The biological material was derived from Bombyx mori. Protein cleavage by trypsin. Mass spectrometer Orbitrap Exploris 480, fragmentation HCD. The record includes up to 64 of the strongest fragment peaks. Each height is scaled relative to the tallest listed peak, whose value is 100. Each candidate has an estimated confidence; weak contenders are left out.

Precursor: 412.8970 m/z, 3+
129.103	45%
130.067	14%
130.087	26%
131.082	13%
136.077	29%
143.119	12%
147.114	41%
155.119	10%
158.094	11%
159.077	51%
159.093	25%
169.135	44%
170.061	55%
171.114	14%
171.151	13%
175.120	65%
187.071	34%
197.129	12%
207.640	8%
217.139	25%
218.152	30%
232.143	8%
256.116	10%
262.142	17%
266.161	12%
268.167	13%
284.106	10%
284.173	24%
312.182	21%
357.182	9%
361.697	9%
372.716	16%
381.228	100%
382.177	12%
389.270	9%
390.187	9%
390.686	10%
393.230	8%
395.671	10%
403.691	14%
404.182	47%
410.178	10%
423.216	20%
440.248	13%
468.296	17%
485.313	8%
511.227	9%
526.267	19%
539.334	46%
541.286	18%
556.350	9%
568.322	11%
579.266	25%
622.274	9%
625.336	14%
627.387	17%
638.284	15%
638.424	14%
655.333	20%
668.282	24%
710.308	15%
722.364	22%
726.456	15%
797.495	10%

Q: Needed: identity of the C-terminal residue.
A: K, lysine.

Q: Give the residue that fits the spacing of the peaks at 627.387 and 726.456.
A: The separation is 99.069, consistent with valine (V) at residue mass 99.068.

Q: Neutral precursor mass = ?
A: Take the m/z, subtract 1.00728, multiply what remains by 3, and you get 1235.669 Da.

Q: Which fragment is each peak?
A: 129.103: y(1)-H2O | 130.087: y(1)-NH3 | 131.082: a(2) | 147.114: y(1) | 159.077: b(2) | 207.640: y(4)++ | 218.152: y(2) | 256.116: b(6)++ | 485.313: y(5) | 511.227: b(6) | 556.350: y(6) | 568.322: y(13)++ | 627.387: y(7) | 726.456: y(8) | 797.495: y(9)

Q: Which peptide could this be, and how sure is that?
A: TGGSHAVAAAPVAK
Confidence: secure
Close rivals: nothing close

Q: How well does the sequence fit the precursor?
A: With a calculated m/z of 412.8947, the error comes to +5.6 ppm.

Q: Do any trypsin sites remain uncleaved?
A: No.